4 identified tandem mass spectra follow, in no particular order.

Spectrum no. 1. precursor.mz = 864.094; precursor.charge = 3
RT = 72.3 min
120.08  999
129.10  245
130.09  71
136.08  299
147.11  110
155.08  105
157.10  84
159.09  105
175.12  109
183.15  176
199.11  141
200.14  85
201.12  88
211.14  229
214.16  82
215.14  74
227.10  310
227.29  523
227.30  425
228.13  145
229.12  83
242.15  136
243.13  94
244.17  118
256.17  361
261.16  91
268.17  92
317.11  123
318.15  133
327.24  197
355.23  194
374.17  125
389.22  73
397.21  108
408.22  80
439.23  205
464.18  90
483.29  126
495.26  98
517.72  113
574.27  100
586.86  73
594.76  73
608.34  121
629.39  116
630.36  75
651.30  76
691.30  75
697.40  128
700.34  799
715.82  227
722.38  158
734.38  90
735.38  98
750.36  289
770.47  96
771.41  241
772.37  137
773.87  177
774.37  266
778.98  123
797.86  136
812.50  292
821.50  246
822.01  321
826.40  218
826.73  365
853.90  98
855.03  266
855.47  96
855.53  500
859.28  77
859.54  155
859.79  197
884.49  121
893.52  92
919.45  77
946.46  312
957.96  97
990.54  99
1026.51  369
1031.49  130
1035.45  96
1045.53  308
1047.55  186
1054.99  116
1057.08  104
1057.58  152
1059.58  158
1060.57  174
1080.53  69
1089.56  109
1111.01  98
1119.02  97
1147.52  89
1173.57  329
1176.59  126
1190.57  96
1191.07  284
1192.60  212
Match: IPGYVFGHM(+15.99)EPGLEYLYLSFNK [99%]
Formula: C124H176N26O33S; Monoisotopic mass: 2589.2614 Da; Intensity explained: 28%; Taxon: Homo sapiens
Labelled peaks:
  120.08 imm(F)
  826.73 y21+++ iso1
  136.08 imm(Y)
  129.10 y1-H2O+
  771.41 y6+
  211.14 b2+
  826.40 y21+++
  1047.55 y8+
  183.15 a2+
  722.38 y12++
  772.37 b14++
  318.15 PGY internal
  1176.59 y9+
  608.34 y5+
  884.49 y7+
  147.11 y1+
  397.21 EPGL internal
  574.27 b10++
  495.26 y4+
  853.90 b15++
  1190.57 y20++
  268.17 b3+
  261.16 y2+
  1147.52 b10+
  408.22 y3+
  651.30 b12++
  130.09 y1-NH3+
  1080.53 y18++

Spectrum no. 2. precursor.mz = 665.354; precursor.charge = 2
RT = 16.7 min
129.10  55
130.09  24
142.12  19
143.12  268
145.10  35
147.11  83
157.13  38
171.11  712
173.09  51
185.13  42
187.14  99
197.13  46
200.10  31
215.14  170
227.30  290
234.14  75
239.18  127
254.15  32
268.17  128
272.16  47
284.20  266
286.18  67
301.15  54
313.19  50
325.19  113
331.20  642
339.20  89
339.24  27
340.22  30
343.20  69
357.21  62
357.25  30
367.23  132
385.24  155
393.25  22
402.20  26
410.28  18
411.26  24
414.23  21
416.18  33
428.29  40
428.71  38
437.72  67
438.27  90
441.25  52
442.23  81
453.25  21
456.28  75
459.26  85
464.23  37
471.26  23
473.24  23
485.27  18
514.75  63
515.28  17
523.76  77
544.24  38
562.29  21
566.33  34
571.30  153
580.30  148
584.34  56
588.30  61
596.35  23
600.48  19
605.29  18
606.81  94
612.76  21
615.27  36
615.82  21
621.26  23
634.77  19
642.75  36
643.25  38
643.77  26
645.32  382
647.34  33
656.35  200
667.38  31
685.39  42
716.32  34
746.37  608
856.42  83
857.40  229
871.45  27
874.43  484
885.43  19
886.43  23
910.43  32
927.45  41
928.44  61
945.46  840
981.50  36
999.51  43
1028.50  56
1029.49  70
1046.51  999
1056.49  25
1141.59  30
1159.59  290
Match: VALTAQTGEQPSK [99%]
Formula: C56H96N16O21; Monoisotopic mass: 1328.6936 Da; Intensity explained: 86%; Taxon: Homo sapiens
Labelled peaks:
  1046.51 y10+
  945.46 y9+
  171.11 b2+
  331.20 y3+
  746.37 y7+
  874.43 y8+
  645.32 y6+
  1159.59 y11+
  143.12 a2+
  284.20 b3+
  857.40 y8-NH3+
  656.35 precursor-H2O++
  215.14 LT internal
  385.24 b4+
  571.30 y11-H2O++
  580.30 y11++
  367.23 b4-H2O+
  268.17 ALT-H2O internal
  187.14 LT-CO internal
  606.81 y12-H2O++
  438.27 b5-H2O+
  459.26 y4+
  856.42 y8-H2O+
  147.11 y1+
  442.23 y4-NH3+
  523.76 y10++
  456.28 b5+
  234.14 y2+
  1029.49 y10-NH3+
  286.18 ALT internal
  437.72 y8++
  514.75 y10-H2O++
  357.21 ALTA internal
  588.30 y5+
  928.44 y9-NH3+
  584.34 b6+
  1028.50 y10-H2O+
  129.10 y1-H2O+
  301.15 TAQ internal
  441.25 y4-H2O+
  173.09 TA internal
  313.19 y3-H2O+
  197.13 LT-H2O internal
  999.51 b10+
  185.13 AL internal
  685.39 b7+
  927.45 y9-H2O+
  428.29 a5+
  428.71 y8-H2O++
  157.13 AL-CO internal
  464.23 y9-H2O++
  981.50 b10-H2O+
  145.10 TA-CO internal
  566.33 b6-H2O+
  416.18 QTGE internal
  667.38 b7-H2O+
  200.10 AQ internal
  357.25 a4+
  1141.59 y11-H2O+
  871.45 b9+
  402.20 TAQT internal
  130.09 y1-NH3+
  473.24 y9++
  414.23 LTAQ internal
  615.82 y12++

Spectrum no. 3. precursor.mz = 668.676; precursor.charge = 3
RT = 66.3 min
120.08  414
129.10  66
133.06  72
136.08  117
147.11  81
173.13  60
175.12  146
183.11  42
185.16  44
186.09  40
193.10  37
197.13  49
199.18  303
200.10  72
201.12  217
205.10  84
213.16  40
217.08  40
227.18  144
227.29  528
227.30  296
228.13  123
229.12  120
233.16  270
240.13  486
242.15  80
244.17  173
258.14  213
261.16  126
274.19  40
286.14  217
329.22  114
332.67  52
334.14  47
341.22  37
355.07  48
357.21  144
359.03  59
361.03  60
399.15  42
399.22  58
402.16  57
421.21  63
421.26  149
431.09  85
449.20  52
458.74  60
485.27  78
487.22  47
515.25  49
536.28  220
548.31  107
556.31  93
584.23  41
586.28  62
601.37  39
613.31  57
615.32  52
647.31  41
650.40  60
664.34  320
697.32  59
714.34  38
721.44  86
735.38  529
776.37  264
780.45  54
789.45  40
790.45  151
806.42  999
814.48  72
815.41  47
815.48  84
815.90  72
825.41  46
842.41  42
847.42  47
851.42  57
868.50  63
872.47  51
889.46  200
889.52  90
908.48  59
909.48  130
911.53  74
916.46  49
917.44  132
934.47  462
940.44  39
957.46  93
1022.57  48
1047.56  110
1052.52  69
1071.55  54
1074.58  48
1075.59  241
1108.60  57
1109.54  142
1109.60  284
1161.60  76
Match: GSLVQASEANLQAAQDFVR [99%]
Formula: C85H138N26O30; Monoisotopic mass: 2003.0072 Da; Intensity explained: 49%; Taxon: Homo sapiens
Labelled peaks:
  806.42 y7+
  735.38 y6+
  240.13 b3-H2O+
  934.47 y8+
  120.08 imm(F)
  664.34 y5+
  536.28 y4+
  201.12 SL internal
  258.14 b3+
  421.26 y3+
  175.12 y1+
  357.21 b4+
  917.44 y8-NH3+
  228.13 VQ internal
  329.22 a4+
  1047.56 y9+
  957.46 b10+
  556.31 b6+
  242.15 LQ internal
  485.27 b5+
  1161.60 y10+
  200.10 QA internal
  815.90 y15-H2O++ iso1
  173.13 SL-CO internal
  458.74 y8-H2O++
  402.16 SEAN internal
  332.67 y5++
  916.46 y8-H2O+
  815.41 y15-H2O++
  825.41 b9-H2O+
  185.16 LV-CO internal
  183.11 SL-H2O internal
  647.31 y5-NH3+
  213.16 LV internal
  274.19 y2+
  186.09 AN internal
  217.08 SE internal
  940.44 b10-NH3+
  341.22 LVQ internal

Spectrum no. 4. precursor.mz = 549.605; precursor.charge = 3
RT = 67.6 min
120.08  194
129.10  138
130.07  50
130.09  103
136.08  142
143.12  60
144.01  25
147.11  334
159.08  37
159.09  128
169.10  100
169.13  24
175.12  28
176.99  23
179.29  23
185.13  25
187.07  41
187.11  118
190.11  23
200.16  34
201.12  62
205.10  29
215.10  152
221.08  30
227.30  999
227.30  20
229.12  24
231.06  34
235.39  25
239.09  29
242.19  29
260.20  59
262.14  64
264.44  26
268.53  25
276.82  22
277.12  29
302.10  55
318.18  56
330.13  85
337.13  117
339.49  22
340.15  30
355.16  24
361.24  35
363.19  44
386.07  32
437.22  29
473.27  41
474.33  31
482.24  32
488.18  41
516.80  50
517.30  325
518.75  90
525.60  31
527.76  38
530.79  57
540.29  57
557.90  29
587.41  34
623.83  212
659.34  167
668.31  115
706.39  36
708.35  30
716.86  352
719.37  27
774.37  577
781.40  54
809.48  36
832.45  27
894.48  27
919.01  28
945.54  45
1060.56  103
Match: VDDAWDLLREATDK [99%]
Formula: C71H111N19O26; Monoisotopic mass: 1645.7948 Da; Intensity explained: 47%; Taxon: Homo sapiens
Labelled peaks:
  774.37 y13++
  716.86 y12++
  147.11 y1+
  623.83 y10++
  659.34 y11++
  215.10 b2+
  129.10 y1-H2O+
  159.09 imm(W)
  187.11 a2+
  130.09 y1-NH3+
  1060.56 y9+
  330.13 b3+
  262.14 y2+
  201.12 DL-CO internal
  530.79 y9++
  302.10 DDA internal
  945.54 y8+
  363.19 y3+
  187.07 DA internal
  488.18 DDAW internal
  473.27 y8++
  159.08 DA-CO internal
  231.06 DD internal
  708.35 y12-NH3++
  832.45 y7+
  719.37 y6+
  229.12 DL internal

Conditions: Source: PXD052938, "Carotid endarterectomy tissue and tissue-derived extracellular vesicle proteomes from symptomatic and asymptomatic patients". The biological source of the sample is Homo sapiens. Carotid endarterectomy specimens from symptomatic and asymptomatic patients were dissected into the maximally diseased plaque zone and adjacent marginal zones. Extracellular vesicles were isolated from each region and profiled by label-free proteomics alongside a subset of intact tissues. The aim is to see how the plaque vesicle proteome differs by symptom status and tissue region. The proteins had been digested by trypsin. Spectra from Orbitrap Exploris 480, fragmentation method HCD.